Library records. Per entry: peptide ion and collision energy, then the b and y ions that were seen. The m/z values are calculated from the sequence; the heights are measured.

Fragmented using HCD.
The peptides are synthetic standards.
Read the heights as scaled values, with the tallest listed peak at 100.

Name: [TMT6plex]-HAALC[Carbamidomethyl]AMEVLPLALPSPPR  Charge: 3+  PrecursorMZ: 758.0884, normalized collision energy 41
175.1190 24 y1
219.6367 7 b2++
255.1553 11 b3++
311.6974 22 b4++
367.2291 13 b1
369.2245 16 y3
391.7127 52 b5++
427.2312 68 b6++
438.2662 21 b2
492.7515 6 b7++
509.3033 47 b3
553.3093 52 y5
557.2728 23 b8++
622.3874 40 b4
666.3933 15 y6
737.4304 25 y7
782.4181 25 b5
850.5145 8 y8
853.4552 45 b6
947.5673 100 y9
984.4957 16 b7
1060.6514 14 y10
1113.5382 22 b8
1159.7197 7 y11
1212.6067 5 b9
1288.7623 4 y12

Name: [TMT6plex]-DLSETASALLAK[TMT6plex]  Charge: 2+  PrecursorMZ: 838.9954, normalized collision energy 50
345.1971 100 b1
376.2757 20 y1
447.3128 15 y2
458.2812 25 b2
545.3132 20 b3
560.3969 7 y3
673.4810 2 y4
674.3558 25 b4
775.4035 15 b5
846.4406 8 b6
933.4727 11 b7
1004.5098 3 b8
1117.5939 1 b9

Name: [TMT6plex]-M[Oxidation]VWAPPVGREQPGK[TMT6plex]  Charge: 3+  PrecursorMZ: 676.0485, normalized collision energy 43
265.6786 6 y3++
376.2757 31 y1
377.2056 26 b1
433.2972 21 y2
472.2798 1 y6++
476.2740 12 b2
500.7905 3 y7++
530.3500 100 y3
550.3247 2 y8++
598.8511 19 y9++
620.3471 3 b9++
647.3774 68 y10++
658.4086 8 y4
662.3533 13 b3
682.8960 17 y11++
733.3904 13 b4
775.9357 8 y12++
787.4511 9 y5
825.4699 8 y13++
1196.6949 8 y9
1293.7477 18 y10
1364.7848 5 y11
1649.9325 3 y13
1650.8623 3 b13

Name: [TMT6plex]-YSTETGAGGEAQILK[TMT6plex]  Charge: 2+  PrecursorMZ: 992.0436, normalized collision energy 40
376.2757 100 y1
393.2336 64 b1
480.2656 45 b2
489.3598 71 y2
581.3132 31 b3
602.4438 34 y3
710.3558 65 b4
730.5024 17 y4
801.5396 23 y5
811.4035 32 b5
868.4250 42 b6
930.5822 5 y6
939.4621 35 b7
987.6036 8 y7
996.4836 20 b8
1044.6251 18 y8
1053.5050 20 b9
1115.6622 6 y9
1172.6836 14 y10
1182.5476 40 b10
1253.5847 26 b11
1273.7313 10 y11
1381.6433 28 b12
1402.7739 3 y12
1494.7274 6 b13
1503.8217 2 y13
1590.8536 5 y14
1607.8114 3 b14

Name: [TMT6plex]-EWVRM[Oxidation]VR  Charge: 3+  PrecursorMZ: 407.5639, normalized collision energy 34
175.1190 56 y1
274.1874 22 y2
359.2128 55 b1
400.7345 65 b4++
421.2228 11 y3
431.7394 11 y6++
474.2522 15 b5++
523.7864 10 b6++
545.2921 100 b2
644.3605 20 b3

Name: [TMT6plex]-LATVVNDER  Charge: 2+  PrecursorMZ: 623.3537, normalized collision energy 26
175.1190 14 y1
304.1616 100 y2
343.2543 11 b1
414.2914 6 b2
515.3391 5 b3
533.2314 1 y4
614.4075 6 b4
632.2998 2 y5
713.4759 8 b5
731.3682 2 y6
827.5188 3 b6
832.4159 4 y7
903.4531 11 y8
942.5458 68 b7
1071.5884 7 b8

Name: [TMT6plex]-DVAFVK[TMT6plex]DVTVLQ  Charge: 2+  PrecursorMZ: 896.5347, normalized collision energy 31
147.0764 18 y1
260.1605 22 y2
345.1971 37 b1
359.2289 2 y3
444.2656 23 b2
460.2766 2 y4
515.3027 20 b3
559.3450 1 y5
559.8524 14 b6++
617.3658 100 b7++
662.3711 14 b4
666.9000 38 b8++
717.4238 82 b9++
761.4395 9 b5
766.9581 96 b10++
823.5001 73 b11++
1031.6299 5 y7
1118.6974 2 b6
1130.6982 3 y8
1233.7244 2 b7
1277.7666 2 y9
1332.7927 2 b8
1348.8037 2 y10

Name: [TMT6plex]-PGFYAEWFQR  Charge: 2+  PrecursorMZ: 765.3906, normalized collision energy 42
175.1190 100 y1
303.1775 19 y2
327.2230 2 b1
384.2444 53 b2
450.2459 15 y3
531.3129 48 b3
602.2827 7 y9++
636.3253 53 y4
694.3762 44 b4
836.4050 11 y6
894.4559 72 b6
999.4683 11 y7
1080.5352 10 b7
1146.5367 4 y8
1203.5582 8 y9

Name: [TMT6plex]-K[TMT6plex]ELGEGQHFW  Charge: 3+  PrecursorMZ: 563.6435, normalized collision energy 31
205.0972 5 y1
352.1656 8 y2
358.7390 2 b2++
415.2810 1 b3++
489.2245 2 y3
508.3130 5 b5++
536.8238 7 b6++
600.8531 100 b7++
669.3825 27 b8++
742.9167 1 b9++
1072.6403 2 b6
1200.6989 6 b7

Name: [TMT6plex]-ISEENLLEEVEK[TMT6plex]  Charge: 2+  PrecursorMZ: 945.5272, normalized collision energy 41
343.2543 55 b1
376.2757 100 y1
430.2863 29 b2
505.3183 35 y2
559.3289 38 b3
604.3867 31 y3
688.3715 44 b4
733.4293 20 y4
774.4037 20 y11++
802.4144 88 b5
862.4719 18 y5
915.4985 46 b6
975.5560 16 y6
1028.5825 24 b7
1088.6400 6 y7
1157.6251 23 b8
1202.6830 6 y8
1286.6677 17 b9
1331.7256 4 y9
1385.7361 4 b10
1547.8002 4 y11

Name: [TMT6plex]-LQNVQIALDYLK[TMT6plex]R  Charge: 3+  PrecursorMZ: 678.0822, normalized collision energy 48
175.1190 49 y1
266.6920 2 y2++
323.2341 2 y3++
343.2543 55 b1
404.7657 49 y4++
462.2792 2 y5++
471.3128 59 b2
518.8213 1 y6++
532.3768 5 y2
554.3398 2 y7++
585.3558 100 b3
610.8818 1 y8++
645.4609 3 y3
684.4242 36 b4
724.4454 1 y10++
808.5242 26 y4
812.4828 34 b5
923.5512 5 y5
925.5668 6 b6
996.6039 4 b7
1036.6353 5 y6
1107.6724 10 y7
1109.6880 2 b8
1220.7565 5 y8
1224.7150 2 b9
1348.8149 2 y9
1561.9264 1 y11

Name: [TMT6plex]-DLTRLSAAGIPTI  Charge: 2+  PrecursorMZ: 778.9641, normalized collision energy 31
233.1496 14 y2
330.2024 100 y3
345.1971 7 b1
443.2864 2 y4
458.2812 3 b2
493.7953 2 b7++
529.3138 3 b8++
557.8245 19 b9++
614.3666 70 b10++
662.8929 15 b11++
713.4168 23 b12++
715.4300 1 b4
1057.6204 2 b8
1114.6418 5 b9
1212.7311 2 y12
1227.7258 29 b10

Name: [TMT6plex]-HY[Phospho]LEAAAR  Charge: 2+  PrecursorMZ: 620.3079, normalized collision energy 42
175.1190 100 y1
246.1561 21 y2
317.1932 20 y3
367.2291 49 b1
388.2303 62 y4
426.6964 68 b4++
462.2149 36 b5++
497.7335 2 b6++
517.2729 12 y5
610.2588 28 b2
630.3569 16 y6
723.3428 13 b3
852.3854 28 b4
873.3866 18 y7
923.4225 18 b5
994.4597 9 b6